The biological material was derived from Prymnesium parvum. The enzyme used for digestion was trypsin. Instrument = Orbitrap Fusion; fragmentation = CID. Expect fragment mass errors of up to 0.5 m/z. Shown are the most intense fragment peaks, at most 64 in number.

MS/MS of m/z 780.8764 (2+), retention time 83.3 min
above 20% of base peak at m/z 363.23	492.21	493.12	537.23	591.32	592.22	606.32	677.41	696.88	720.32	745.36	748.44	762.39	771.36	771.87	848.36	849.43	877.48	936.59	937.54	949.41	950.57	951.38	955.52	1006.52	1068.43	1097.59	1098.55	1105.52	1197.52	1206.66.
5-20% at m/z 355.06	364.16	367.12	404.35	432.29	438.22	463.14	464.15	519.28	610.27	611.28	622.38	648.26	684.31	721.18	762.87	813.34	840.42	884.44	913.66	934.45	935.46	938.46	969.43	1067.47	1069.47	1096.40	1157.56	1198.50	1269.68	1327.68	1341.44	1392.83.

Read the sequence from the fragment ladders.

Precursor m/z 780.8764, charge 2+, neutral mass 1559.738 Da.

y series, C-terminal residue first, counted from water plus a proton (19.018):
y? 404.35: +385.33 = a stretch that the mass alone does not identify
y? 519.28: +114.93 = D
y? 606.32: +87.04 = S
y? 677.41: +71.09 = A
y? 748.44: +71.03 = A
y? 877.48: +129.04 = E
y? 1006.52: +129.04 = E
y? 1105.52: +99.00 = V
y? 1206.66: +101.14 = T
y? 1392.83: +186.17 = W
Going from the last y ion to the whole peptide (MH+): 167.92 = maybe A + P; order not shown

b series, N-terminal residue first, counted from a proton (1.007):
b? 684.31: +683.30 = a stretch that the mass alone does not identify
b? 813.34: +129.03 = E
b? 884.44: +71.10 = A
b? 955.52: +71.08 = A
b? 1157.56: +202.04 = maybe A + M, or D + S, or T + T; order not shown
b? 1327.68: +170.12 = maybe A + V, or G + L/I; order not shown
MH+ less water exceeds the last b ion by 215.05, corresponding to maybe K/Q + S, or N + T; order not shown

Combined: [167.92 Da]WTVEEAASD[170.12 Da][215.05 Da]. These steps give only the mass of each gap.

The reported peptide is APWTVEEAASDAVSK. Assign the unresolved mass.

Gap 167.92 -> AP (168.090)
Gap 170.12 -> AV (170.106)
Gap 215.05 -> SK (215.127)
The whole peptide comes to 1559.747 Da, against 1559.738 measured.

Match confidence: 0.99
Peak identities: 404.35 -> y4, 438.22 -> b4-H2O, 519.28 -> y5, 537.23 -> b5-H2O, 606.32 -> y6, 677.41 -> y7, 684.31 -> b6, 696.88 -> y13++, 745.36 -> y14++, 748.44 -> y8, 771.87 -> prec-H2O++, 813.34 -> b7, 877.48 -> y9, 884.44 -> b8, 955.52 -> b9, 1006.52 -> y10, 1105.52 -> y11, 1157.56 -> b11, 1206.66 -> y12, 1327.68 -> b13, 1392.83 -> y13